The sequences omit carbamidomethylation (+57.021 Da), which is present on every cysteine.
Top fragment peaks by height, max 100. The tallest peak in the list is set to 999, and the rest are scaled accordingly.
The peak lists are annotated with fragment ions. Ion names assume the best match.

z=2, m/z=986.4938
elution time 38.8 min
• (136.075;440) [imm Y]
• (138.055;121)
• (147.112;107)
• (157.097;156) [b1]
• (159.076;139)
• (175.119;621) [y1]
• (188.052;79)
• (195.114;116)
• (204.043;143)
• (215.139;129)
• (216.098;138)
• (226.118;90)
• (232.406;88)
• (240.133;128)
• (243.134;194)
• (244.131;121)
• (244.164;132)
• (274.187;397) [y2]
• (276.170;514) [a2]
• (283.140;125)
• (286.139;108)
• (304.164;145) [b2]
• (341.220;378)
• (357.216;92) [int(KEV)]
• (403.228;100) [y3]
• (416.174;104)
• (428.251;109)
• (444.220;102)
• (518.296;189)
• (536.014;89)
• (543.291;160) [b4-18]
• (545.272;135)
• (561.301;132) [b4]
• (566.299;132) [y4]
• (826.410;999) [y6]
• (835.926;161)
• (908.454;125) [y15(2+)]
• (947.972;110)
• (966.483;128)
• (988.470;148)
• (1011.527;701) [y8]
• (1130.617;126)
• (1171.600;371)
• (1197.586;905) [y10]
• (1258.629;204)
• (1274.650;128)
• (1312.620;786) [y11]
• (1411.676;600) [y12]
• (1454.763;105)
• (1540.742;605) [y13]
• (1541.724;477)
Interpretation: [+43.0058]-LFKEVDGEGKPYYEVR
Conf.: near certain
Runners-up: -
Modified residues: carbamylation on the N-terminus; Chemical formula: C90H134N22O28; Precursor error: -0.4 ppm; Cleavages seen: 12 of 15; Source protein: Dipeptidyl peptidase 3 (DPP3, Q9NY33); Residues: 200-215; Measured neutral mass: 1970.973 Da; Order not fixed by the main ion series: G7-E8, G9-K10, P11-Y12

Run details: Sample: Homo sapiens. Recorded for this sample: material: lung tissue; clinical group: lung squamous cell carcinoma tumor; method: label-free LC-MS/MS, Q Exactive, basic reversed-phase fractionation; fraction: bRPLC fraction 03. The proteins had been digested by trypsin. Spectra were acquired by HCD fragmentation.